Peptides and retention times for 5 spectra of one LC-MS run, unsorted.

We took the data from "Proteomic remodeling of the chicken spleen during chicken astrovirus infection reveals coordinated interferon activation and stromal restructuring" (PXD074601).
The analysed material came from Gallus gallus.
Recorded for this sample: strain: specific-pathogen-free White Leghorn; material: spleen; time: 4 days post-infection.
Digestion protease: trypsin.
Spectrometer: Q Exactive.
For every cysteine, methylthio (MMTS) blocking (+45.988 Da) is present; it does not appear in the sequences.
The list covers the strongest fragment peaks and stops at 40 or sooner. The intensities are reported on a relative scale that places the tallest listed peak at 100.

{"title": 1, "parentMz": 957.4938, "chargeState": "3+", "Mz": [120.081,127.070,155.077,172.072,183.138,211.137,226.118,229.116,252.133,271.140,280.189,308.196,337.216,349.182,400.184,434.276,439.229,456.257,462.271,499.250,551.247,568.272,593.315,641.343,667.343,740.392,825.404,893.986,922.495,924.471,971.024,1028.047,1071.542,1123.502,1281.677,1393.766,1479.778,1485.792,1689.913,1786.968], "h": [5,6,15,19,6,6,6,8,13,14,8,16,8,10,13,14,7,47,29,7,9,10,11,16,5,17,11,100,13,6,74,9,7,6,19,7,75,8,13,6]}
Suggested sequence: GNVEVSVMNPGPPIPTPLFVTMHPPSR
Probability correct: 0.99
Explained peaks: 456.257 [y4] | 593.315 [y5] | 825.404 [y7] | 924.471 [y8] | 1071.542 [y9] | 1281.677 [y11] | 641.343 [y11(2+)] | 1479.778 [y13] | 740.392 [y13(2+)] | 1689.913 [y15] | 1786.968 [y16] | 893.986 [y16(2+)] | 922.495 [y17(2+)] | 971.024 [y18(2+)] | 1028.047 [y19(2+)] | 172.072 [b2] | 271.140 [b3] | 400.184 [b4] | 499.250 [b5] | 439.229 [y4-NH3] | 568.272 [b6-H2O] | 667.343 [b7-H2O] | 229.116 [internal VE] | 252.133 [internal PGP] | 308.196 [internal PPI] | 462.271 [internal PGPPI] | 120.081 [immonium F]
Retention time: 141.2 min

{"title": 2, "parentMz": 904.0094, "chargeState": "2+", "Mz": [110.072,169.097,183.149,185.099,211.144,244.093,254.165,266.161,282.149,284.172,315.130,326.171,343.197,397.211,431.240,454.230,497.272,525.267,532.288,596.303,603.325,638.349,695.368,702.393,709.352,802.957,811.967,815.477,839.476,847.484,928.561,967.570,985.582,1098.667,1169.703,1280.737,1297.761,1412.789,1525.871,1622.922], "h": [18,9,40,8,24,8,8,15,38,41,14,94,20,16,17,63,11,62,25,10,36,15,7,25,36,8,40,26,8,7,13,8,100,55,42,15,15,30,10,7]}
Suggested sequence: (ac)-AAPLDQAIGLLVATFHK
Probability correct: 0.99
Explained peaks: 284.172 [y2] | 431.240 [y3] | 532.288 [y4] | 603.325 [y5] | 702.393 [y6] | 815.477 [y7] | 928.561 [y8] | 985.582 [y9] | 1098.667 [y10] | 1169.703 [y11] | 1297.761 [y12] | 1412.789 [y13] | 1525.871 [y14] | 1622.922 [y15] | 811.967 [y15(2+)] | 847.484 [y16(2+)] | 709.352 [b7] | 266.161 [y2-H2O] | 967.570 [y9-H2O] | 1280.737 [y12-NH3] | 802.957 [y15-H2O(2+)] | 169.097 [internal AP] | 183.149 [internal PL-CO] | 211.144 [internal PL] | 244.093 [internal DQ] | 315.130 [internal DQA] | 326.171 [internal PLD] | 454.230 [internal PLDQ] | 525.267 [internal PLDQA] | 638.349 [internal PLDQAI] | 110.072 [immonium H]
Retention time: 172.2 min

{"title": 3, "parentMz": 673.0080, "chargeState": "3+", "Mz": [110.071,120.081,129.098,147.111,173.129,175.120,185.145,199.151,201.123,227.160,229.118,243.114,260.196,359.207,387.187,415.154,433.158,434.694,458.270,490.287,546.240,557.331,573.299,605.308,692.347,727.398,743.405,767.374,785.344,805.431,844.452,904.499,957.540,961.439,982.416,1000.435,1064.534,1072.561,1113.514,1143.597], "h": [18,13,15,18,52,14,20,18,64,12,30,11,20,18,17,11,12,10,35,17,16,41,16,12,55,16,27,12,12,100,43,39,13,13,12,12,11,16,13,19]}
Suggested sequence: VENQENATNLVISDTELK
Probability correct: 0.99
Explained peaks: 147.111 [y1] | 260.196 [y2] | 490.287 [y4] | 605.308 [y5] | 692.347 [y6] | 805.431 [y7] | 904.499 [y8] | 229.118 [b2] | 785.344 [b7] | 1000.435 [b9] | 1113.514 [b10] | 982.416 [b9-H2O] | 201.123 [a2] | 433.158 [internal SDTE]
Retention time: 93.5 min

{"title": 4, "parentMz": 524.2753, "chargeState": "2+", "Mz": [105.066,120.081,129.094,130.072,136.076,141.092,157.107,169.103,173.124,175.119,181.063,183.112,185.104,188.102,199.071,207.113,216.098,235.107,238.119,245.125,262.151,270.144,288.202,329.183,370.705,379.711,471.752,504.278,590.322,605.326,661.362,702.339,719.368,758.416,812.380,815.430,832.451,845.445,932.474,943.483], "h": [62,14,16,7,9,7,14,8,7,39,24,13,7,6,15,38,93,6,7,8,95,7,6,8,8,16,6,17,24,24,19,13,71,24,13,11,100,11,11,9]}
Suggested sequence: SQLNTSLER
Probability correct: 0.99
Explained peaks: 175.119 [y1] | 504.278 [y4] | 605.326 [y5] | 719.368 [y6] | 832.451 [y7] | 216.098 [b2] | 329.183 [b3] | 157.107 [y1-H2O] | 702.339 [y6-NH3] | 815.430 [y7-NH3] | 943.483 [y8-NH3] | 471.752 [y8-H2O(2+)] | 199.071 [b2-NH3] | 188.102 [a2]
Looks chimeric with: LSSPATLNSR/2 at m/z 523.29, with 262.151 [y2] | 590.322 [y5] | 661.362 [y6] | 758.416 [y7] | 845.445 [y8] | 932.474 [y9]
Retention time: 39.0 min

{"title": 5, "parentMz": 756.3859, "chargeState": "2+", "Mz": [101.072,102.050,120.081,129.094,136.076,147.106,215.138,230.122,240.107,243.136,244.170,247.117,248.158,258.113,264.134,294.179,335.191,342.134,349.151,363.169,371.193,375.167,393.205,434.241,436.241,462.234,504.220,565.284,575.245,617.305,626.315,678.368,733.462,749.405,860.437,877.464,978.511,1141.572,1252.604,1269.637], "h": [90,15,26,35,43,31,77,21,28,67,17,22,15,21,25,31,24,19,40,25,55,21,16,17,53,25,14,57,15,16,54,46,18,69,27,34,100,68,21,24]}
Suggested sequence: LEQYTQAIETSTK
Probability correct: 0.99
Explained peaks: 248.158 [y2] | 335.191 [y3] | 436.241 [y4] | 565.284 [y5] | 678.368 [y6] | 749.405 [y7] | 877.464 [y8] | 978.511 [y9] | 1141.572 [y10] | 1269.637 [y11] | 243.136 [b2] | 371.193 [b3] | 860.437 [y8-NH3] | 1252.604 [y11-NH3] | 626.315 [y11-H2O(2+)] | 215.138 [a2] | 101.072 [immonium Q] | 136.076 [immonium Y]
Retention time: 59.3 min